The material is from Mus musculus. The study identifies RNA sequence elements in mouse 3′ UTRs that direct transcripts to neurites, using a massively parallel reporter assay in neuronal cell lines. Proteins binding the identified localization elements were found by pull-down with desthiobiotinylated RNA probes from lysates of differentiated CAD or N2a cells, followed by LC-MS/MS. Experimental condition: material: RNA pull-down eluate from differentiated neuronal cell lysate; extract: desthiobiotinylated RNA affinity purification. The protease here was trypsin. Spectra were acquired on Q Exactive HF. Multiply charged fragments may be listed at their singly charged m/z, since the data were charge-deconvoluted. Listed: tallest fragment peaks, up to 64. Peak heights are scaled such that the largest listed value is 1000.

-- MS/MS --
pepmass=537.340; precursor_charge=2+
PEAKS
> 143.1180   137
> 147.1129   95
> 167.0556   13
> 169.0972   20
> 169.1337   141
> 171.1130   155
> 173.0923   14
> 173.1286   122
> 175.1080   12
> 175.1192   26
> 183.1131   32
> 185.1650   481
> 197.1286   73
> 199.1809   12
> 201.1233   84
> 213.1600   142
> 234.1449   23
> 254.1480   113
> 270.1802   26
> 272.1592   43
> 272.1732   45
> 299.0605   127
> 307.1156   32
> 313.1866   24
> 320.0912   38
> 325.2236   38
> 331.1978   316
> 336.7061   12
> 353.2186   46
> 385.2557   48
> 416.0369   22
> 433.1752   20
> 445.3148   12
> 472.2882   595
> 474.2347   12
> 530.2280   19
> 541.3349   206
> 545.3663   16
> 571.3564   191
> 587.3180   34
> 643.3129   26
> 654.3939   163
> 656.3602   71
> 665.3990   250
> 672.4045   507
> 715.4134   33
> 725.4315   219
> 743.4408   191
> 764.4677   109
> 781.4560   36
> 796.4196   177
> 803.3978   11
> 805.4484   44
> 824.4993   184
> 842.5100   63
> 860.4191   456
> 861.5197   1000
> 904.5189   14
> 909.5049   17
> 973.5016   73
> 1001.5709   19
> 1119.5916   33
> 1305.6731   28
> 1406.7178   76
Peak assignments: 147.11 -> y(1), 445.31 -> y(4), 665.40 -> y(6), 764.47 -> y(7), 861.52 -> y(8), 213.16 -> b(2), 472.29 -> y(9)-NH3²⁺, 781.46 -> b(8)-H2O, 185.17 -> a(2), 254.15 -> PVG internal, 353.22 -> VPVG internal, 474.23 -> PVGYG internal, 587.32 -> PVGYGI internal
ID: LVPVGYGIKK - 0.99
Modifications: none; Molecular formula: C52H88N12O12; Monoisotopic mass: 1072.6645 Da; Bonds covered: 5 of 9; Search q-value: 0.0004; Neutral mass: 1072.665 Da